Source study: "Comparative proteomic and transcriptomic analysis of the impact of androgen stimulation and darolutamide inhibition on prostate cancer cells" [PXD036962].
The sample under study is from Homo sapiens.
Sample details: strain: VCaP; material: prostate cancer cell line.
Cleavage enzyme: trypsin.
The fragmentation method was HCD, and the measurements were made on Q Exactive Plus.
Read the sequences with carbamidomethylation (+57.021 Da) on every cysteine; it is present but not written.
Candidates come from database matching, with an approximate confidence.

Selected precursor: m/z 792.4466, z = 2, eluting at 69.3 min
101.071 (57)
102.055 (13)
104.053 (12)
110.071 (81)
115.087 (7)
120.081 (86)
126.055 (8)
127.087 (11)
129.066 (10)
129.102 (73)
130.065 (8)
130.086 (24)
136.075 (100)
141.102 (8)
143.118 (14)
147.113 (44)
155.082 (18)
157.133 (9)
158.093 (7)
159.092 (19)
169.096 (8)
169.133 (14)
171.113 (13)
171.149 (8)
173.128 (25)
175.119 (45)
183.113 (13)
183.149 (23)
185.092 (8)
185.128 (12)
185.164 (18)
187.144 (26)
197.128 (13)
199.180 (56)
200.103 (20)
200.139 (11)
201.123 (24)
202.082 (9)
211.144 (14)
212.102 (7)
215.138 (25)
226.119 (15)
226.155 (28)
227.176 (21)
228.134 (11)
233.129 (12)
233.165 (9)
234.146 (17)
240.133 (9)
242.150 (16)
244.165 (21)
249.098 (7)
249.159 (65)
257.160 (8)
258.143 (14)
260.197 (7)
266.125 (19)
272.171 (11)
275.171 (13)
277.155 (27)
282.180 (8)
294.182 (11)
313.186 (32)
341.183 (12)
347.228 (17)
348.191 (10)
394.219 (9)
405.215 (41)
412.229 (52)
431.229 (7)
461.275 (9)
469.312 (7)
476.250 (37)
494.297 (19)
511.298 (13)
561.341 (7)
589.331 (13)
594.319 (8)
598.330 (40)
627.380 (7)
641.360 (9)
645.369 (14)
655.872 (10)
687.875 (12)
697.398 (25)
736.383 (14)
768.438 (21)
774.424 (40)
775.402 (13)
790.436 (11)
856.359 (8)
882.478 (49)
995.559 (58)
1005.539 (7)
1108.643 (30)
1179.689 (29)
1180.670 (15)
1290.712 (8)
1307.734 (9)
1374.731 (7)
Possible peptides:
1. YLQALLNAVSVHQK (0.99)
Modifications: none; Chemical formula: C72H118N20O20; Share of listed intensity explained: 48%; Bonds covered: 12 of 13; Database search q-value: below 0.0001; Observed mass: 1582.879 Da; Residues the ladder does not order: Y1-L2
Matched peaks:
Q immonium: 101.071
H immonium: 110.071
y1-H2O: 129.102
y1-NH3: 130.086
Y immonium: 136.075
y1: 147.113
a2: 249.159
y2-H2O: 257.160
y2-NH3: 258.143
y2: 275.171
b2: 277.155
int. LQA: 313.186
y3-H2O: 394.219
b3: 405.215
y3: 412.229
b4: 476.250
y4: 511.298
a5: 561.341
b5: 589.331
y5: 598.330
y12-H2O(2+): 645.369
y6: 697.398
y7: 768.438
y8: 882.478
y9: 995.559
y10: 1108.643
y11: 1179.689
y12-NH3: 1290.712
y12: 1307.734